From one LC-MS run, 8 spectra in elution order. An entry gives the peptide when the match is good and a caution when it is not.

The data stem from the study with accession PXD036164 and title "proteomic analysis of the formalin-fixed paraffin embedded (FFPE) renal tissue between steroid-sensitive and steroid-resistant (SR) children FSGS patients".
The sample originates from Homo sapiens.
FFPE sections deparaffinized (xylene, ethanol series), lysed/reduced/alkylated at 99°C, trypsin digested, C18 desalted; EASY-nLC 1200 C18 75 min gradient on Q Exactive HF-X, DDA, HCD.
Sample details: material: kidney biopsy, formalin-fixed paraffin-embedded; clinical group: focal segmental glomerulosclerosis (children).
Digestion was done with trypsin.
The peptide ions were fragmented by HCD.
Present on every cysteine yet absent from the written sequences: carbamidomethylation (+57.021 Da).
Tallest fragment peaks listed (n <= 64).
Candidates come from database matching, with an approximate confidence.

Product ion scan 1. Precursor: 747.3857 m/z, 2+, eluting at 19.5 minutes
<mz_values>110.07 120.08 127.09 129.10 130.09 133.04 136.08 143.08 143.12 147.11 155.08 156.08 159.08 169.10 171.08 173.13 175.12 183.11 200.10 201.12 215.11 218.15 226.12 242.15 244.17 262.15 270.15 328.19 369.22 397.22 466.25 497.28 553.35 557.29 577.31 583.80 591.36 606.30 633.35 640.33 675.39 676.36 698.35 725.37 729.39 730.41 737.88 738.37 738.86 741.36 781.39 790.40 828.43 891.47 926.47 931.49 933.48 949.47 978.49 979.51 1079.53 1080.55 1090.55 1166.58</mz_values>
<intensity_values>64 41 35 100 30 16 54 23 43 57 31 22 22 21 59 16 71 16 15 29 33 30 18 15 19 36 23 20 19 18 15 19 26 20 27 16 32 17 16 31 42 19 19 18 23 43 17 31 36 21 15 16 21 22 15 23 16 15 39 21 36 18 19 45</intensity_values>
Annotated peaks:
147.11 y1 +K
218.15 y2 +A
675.39 y5 +WK[Methyl]E
790.40 y6 +D
891.47 y7 +T
978.49 y8 +S
1079.53 y9 +T
1166.58 y10 +S
583.80 y10^2
640.33 y11^2 +L
215.11 b2 +VD
328.19 b3 +L
129.10 y1-H2O
130.09 y1-NH3
201.12 y2-NH3
738.37 parent-H2O^2
738.86 parent-NH3^2
Proposed sequence: VDLSTSTDWK[Methyl]EAK (65%); alternatively VDLSTSTDWKE[Methyl]AK (25%)

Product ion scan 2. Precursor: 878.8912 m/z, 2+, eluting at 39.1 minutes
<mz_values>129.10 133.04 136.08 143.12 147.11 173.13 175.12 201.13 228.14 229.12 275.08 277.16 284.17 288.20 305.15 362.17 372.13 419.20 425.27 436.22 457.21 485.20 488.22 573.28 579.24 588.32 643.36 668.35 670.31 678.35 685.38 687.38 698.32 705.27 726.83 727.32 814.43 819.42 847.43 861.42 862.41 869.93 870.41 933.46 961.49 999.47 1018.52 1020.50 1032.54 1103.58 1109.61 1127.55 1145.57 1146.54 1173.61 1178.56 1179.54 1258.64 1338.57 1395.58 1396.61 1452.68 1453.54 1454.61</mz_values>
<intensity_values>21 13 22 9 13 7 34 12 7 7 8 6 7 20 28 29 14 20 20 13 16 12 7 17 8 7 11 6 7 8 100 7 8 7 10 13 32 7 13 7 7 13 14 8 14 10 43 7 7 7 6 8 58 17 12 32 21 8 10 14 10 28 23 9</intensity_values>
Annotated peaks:
175.12 y1 +R
288.20 y2 +I
425.27 y3 +H
588.32 y4 +Y
685.38 y5 +P
814.43 y6 +E
961.49 y7 +F
1018.52 y8 +G
1178.56 y9 +C
1338.57 y10 +C
726.83 y12^2 +GG
305.15 b2 +[Formyl]-YI
362.17 b3 +G
419.20 b4 +G
668.35 y5-NH3
277.16 a2
228.14 int(IGG)
275.08 int(GGC)
133.04 Imm-C(cam)
136.08 Imm-Y
Proposed sequence: [Formyl]-YIGGCCGFEPYHIR (90%)
Cleavages seen: 12 of 13 | Order not fixed by the main ion series: Y1-I2

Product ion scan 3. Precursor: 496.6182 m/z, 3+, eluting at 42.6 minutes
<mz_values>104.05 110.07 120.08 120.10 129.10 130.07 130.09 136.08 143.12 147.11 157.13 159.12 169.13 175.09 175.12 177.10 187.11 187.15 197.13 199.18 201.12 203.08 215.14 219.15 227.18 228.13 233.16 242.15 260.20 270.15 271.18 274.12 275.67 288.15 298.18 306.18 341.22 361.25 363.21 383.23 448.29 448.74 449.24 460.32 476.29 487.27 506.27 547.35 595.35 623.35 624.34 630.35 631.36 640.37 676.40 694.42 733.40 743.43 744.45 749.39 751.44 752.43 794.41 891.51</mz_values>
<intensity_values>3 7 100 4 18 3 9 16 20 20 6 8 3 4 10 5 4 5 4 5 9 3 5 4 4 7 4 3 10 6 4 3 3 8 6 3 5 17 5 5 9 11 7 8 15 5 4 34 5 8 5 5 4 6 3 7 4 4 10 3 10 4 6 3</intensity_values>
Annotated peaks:
147.11 y1 +K
260.20 y2 +L
361.25 y3 +T
460.32 y4 +V
547.35 y5 +S
694.42 y6 +F
751.44 y7 +G
306.18 b2 +YK[Methyl]
363.21 b3 +G
476.29 b4 +I
623.35 b5 +F
794.41 b7 +NG
129.10 y1-H2O
130.09 y1-NH3
676.40 y6-H2O
448.29 a4
187.11 int(SV)
187.15 int(TL-CO)
197.13 int(TL-H2O)
201.12 int(VT)
215.14 int(TL)
120.08 Imm-F
136.08 Imm-Y
Proposed sequence: YK[Methyl]GIFNGFSVTLK (85%); alternatively none of these (15%)
Cleavages seen: 11 of 12 | Order not fixed by the main ion series: Y1-K2

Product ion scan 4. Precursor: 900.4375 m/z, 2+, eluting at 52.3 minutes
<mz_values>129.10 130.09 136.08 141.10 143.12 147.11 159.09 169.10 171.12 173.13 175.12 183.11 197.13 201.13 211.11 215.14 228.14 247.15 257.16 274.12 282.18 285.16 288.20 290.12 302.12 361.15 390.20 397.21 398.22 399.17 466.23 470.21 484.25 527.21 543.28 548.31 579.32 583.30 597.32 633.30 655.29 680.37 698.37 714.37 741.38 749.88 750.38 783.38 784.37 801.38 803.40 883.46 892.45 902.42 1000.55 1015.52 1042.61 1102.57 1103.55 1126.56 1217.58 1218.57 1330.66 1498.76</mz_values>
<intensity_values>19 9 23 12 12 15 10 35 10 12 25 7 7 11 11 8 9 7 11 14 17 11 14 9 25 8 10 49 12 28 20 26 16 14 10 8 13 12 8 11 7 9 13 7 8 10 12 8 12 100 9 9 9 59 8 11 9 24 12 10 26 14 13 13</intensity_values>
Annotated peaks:
147.11 y1 +K
390.20 y3 +DQ
633.30 y5 +NE
801.38 y7 +PA
902.42 y8 +T
1015.52 y9 +L
1102.57 y10 +S
1217.58 y11 +D
1330.66 y12 +L
1498.76 y14 +PA
749.88 y14^2
302.12 b2 +[Formyl]-CI
399.17 b3 +P
470.21 b4 +A
583.30 b5 +L
129.10 y1-H2O
130.09 y1-NH3
257.16 y2-H2O
783.38 y7-H2O
741.38 y14-NH3^2
274.12 a2
282.18 int(IPA)
397.21 int(PALD)
484.25 int(PALDS)
750.38 y14^2 iso1
Proposed sequence: [Formyl]-CIPALDSLTPANEDQK (85%); alternatively none of these (15%)
Cleavages seen: 11 of 15 | Order not fixed by the main ion series: C1-I2, P10-A11, N12-E13, D14-Q15

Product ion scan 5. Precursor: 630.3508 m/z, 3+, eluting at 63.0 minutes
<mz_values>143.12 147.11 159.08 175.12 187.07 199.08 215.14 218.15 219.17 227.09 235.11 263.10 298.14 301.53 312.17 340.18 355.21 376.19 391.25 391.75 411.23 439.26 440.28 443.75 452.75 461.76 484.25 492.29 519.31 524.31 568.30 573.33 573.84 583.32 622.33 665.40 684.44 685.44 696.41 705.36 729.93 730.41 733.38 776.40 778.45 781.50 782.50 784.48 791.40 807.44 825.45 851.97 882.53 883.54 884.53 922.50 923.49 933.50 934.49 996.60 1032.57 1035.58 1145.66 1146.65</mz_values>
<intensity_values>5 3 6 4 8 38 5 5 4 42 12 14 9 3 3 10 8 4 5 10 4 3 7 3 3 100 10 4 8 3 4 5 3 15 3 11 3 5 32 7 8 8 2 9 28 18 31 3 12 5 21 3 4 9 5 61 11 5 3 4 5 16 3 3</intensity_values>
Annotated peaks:
175.12 y1 +R
492.29 y4 +IFG
791.40 y7 +PSD
933.50 y8 +K[Methyl]
1032.57 y9 +V
1145.66 y10 +I
573.33 y10^2
665.40 y12^2 +AI
729.93 y13^2 +E
778.45 y14^2 +P
851.97 y15^2 +F
187.07 b2 +DA
159.08 a2
Proposed sequence: DAFPEAIIVK[Methyl]PSDIFGR (40%); alternatively none of these (60%)

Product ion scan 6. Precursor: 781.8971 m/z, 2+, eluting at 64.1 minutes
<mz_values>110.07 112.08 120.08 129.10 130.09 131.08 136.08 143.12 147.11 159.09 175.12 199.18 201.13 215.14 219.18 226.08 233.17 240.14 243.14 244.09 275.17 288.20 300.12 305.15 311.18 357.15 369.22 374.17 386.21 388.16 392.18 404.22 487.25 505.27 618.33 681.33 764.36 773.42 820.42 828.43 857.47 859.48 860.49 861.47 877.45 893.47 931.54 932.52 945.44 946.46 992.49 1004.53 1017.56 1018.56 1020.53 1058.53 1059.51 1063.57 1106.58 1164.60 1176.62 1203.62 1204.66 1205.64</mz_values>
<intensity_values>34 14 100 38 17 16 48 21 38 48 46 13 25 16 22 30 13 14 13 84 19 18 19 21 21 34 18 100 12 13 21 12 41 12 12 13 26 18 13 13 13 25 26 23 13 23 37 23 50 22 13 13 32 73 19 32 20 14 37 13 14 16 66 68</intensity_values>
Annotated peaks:
147.11 y1 +K
275.17 y3 +AG
404.22 y4 +E
681.33 y6 +NY
945.44 y8 +YT
1058.53 y9 +I
305.15 b2 +[Formyl]-YI
392.18 b3 +S
505.27 b4 +L
129.10 y1-H2O
130.09 y1-NH3
764.36 y7-H2O
374.17 b3-H2O
487.25 b4-H2O
136.08 Imm-Y
Proposed sequence: [Formyl]-YISLIYTNYEAGK (90%)
Cleavages seen: 8 of 12 | Order not fixed by the main ion series: Y1-I2, Y6-T7, N8-Y9, A11-G12

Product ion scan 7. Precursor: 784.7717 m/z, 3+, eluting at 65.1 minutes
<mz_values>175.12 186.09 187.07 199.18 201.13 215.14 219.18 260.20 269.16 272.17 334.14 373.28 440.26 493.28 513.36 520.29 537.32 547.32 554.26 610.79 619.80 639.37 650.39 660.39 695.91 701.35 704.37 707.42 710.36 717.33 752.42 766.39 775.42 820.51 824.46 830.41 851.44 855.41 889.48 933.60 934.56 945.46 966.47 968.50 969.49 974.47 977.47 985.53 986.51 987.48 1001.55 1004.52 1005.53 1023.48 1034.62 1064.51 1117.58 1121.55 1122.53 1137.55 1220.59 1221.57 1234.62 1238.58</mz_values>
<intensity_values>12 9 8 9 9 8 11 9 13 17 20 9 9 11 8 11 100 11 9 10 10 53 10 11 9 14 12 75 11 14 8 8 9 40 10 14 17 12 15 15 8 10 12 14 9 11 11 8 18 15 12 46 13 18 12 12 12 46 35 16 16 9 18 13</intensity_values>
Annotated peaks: -
Proposed sequence: not identified

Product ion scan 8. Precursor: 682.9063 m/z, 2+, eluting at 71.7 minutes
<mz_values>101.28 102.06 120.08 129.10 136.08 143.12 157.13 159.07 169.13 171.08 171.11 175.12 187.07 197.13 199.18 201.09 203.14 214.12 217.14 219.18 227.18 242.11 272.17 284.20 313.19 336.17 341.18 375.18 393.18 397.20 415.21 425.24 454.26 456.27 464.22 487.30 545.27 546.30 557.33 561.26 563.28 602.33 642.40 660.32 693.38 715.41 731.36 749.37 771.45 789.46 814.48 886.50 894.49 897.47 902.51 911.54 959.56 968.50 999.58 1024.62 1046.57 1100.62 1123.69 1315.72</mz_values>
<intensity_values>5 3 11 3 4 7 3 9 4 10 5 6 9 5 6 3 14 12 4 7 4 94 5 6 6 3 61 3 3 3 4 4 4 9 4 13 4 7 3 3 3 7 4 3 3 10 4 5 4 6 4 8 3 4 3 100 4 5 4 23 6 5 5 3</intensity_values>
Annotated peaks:
175.12 y1 +R
487.30 y4 +LAQ
602.33 y5 +D
715.41 y6 +L
814.48 y7 +V
911.54 y8 +P
456.27 y8^2
1024.62 y9 +L
1123.69 y10 +V
171.08 b2 +[Formyl]-AA
242.11 b3 +A
341.18 b4 +V
214.12 a3
313.19 a4
143.12 int(AV-CO)
169.13 int(PV-CO)
171.11 int(AV)
197.13 int(PV)
284.20 int(AVL)
425.24 int(PVLD)
Proposed sequence: [Formyl]-AAAVLPVLDLAQR (90%)
Cleavages seen: 9 of 12 | Order not fixed by the main ion series: A1-A2, L10-Q12